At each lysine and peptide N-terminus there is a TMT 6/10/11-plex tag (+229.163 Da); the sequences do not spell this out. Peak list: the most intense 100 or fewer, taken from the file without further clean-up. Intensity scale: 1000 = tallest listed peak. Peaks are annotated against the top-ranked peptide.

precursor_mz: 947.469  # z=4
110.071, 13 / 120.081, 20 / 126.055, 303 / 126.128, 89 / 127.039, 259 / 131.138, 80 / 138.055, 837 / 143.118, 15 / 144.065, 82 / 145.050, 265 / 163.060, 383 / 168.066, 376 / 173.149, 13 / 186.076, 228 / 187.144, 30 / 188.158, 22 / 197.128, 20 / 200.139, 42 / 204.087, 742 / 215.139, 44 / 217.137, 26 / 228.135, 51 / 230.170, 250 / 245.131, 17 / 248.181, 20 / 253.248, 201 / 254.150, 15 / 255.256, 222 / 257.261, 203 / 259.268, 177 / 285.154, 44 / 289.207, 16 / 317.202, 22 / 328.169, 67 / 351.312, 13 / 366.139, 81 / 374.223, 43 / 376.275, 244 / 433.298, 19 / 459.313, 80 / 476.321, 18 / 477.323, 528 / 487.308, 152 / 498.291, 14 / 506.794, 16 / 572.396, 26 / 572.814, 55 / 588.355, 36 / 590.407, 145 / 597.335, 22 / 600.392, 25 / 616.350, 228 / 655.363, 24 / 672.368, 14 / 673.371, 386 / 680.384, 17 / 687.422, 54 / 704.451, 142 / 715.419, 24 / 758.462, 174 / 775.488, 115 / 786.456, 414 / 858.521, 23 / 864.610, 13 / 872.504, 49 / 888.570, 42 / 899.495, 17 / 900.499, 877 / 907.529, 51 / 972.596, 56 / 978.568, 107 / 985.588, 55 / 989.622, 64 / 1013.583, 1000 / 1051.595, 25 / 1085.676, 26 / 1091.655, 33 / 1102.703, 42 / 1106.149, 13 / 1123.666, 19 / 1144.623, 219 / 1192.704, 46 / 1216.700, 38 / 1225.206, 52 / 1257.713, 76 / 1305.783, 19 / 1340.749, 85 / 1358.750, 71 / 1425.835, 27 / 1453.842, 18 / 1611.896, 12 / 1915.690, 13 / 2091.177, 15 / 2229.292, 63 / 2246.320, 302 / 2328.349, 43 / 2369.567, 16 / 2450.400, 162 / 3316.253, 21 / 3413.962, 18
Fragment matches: 376.275 y1; 477.323 y2; 590.407 y3; 704.451 y4; 775.488 y5; 888.570 y6; 989.622 y7; 1102.703 y8; 317.202 b1; 374.223 b2; 487.308 b3; 616.350 b4; 673.371 b5; 786.456 b6; 900.499 b7; 1013.583 b8; 1144.623 b9; 1257.713 b10; 1358.750 b11; 572.396 y3-H2O; 687.422 y4-NH3; 758.462 y5-NH3; 972.596 y7-NH3; 1085.676 y8-NH3; 655.363 b5-H2O; 1340.749 b11-H2O; 289.207 a1; 459.313 a3; 588.355 a4; 872.504 a7; 985.588 a8; 138.055 oxonium HexNAc fragment; 144.065 oxonium HexNAc fragment; 168.066 oxonium HexNAc-2H2O; 186.076 oxonium HexNAc-H2O; 204.087 oxonium HexNAc; 366.139 oxonium HexHexNAc; 1123.666 Y0(2+); 1225.206 Y1(2+); 2246.320 Y0; 187.144 int. LT-CO; 197.128 int. LT-H2O; 200.139 int. LN-CO; 215.139 int. LT; 217.137 int. LM-CO; 228.135 int. LN; 245.131 int. LM; 285.154 int. GLN; 230.170 intact tag; 126.128 reporter ion; 131.138 reporter ion
Interpretation: SGLEGLNLMLTLAN[+1540.5285]ITK
Estimated confidence: 90%
Mods: an N-glycan of composition HexNAc2Hex7 on N14 | Theoretical neutral mass: 3785.8406 Da | Bond coverage: 16 of 16 | Source protein: p54 protein (p54, O49927) | Order taken from the database: none

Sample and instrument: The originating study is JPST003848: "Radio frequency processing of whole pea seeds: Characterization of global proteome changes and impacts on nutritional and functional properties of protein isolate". Sample: Lathyrus oleraceus subsp. oleraceus. Sample details: material: seed protein isolate. Proteolytic enzyme: trypsin. Instrument | Q Exactive.